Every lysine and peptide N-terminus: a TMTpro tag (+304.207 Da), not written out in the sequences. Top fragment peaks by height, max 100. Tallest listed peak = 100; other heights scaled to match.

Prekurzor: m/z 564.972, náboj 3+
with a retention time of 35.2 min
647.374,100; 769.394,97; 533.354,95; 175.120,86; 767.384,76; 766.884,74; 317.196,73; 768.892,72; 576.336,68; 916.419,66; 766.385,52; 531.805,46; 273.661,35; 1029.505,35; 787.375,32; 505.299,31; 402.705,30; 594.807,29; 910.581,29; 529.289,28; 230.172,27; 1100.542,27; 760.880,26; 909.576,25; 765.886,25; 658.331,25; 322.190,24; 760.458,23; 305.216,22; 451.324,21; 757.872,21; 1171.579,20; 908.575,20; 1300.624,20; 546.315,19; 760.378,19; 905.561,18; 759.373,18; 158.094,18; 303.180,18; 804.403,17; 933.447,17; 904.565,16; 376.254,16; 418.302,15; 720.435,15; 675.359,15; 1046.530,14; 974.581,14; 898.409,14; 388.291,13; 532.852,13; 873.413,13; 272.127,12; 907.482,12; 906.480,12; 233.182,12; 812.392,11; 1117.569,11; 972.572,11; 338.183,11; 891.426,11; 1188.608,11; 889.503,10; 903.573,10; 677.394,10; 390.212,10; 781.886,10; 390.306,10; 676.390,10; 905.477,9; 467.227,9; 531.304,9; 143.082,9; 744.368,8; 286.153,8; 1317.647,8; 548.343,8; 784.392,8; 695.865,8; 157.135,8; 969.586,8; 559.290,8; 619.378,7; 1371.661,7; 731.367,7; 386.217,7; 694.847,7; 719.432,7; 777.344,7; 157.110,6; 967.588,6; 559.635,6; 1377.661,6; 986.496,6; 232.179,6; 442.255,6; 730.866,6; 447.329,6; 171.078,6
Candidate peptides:
* AEAALEEESRQR (prob. 0.99)
Formula: C63[13C]7H118N20[15N]2O26 | Calculated mass: 1691.8763 Da | Share of listed intensity explained: 43% | Backbone bonds with an ion: 10 of 11 | Source protein: SWI/SNF-related matrix-associated actin-dependent regulator of chromatin subfamily E member 1 (Smarce1, O54941) | Protein's organism: Mus musculus | Neutral mass: 1691.894 Da
Peak assignments:
143.082: int AA
157.110: y1-H2O
158.094: y1-NH3
175.120: y1
272.127: int EAA
273.661: y4^2+
286.153: y2-NH3
303.180: y2
305.216: whole tag
338.183: y5^2+
376.254: b1
402.705: y6^2+
442.255: y3-NH3
467.227: y7^2+
505.299: b2
529.289: y4-NH3
546.315: y4
548.343: a3
559.290: y9^2+
576.336: b3
594.807: y10^2+
619.378: a4
647.374: b4
658.331: y5-NH3
675.359: y5
695.865: b10^2+
760.458: b5
787.375: y6-NH3
804.403: y6
889.503: b6
916.419: y7-NH3
933.447: y7
1029.505: y8-NH3
1046.530: y8
1100.542: y9-NH3
1117.569: y9
1171.579: y10-NH3
1188.608: y10
1300.624: y11-NH3
1317.647: y11

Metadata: The sample derives from Mus musculus. Recorded for this sample: run type: fraction series; material: neocortex; fraction: basic pH fraction 20. Digestion enzyme: trypsin. Instrument used: Orbitrap Exploris 480. Fragmentation used: HCD.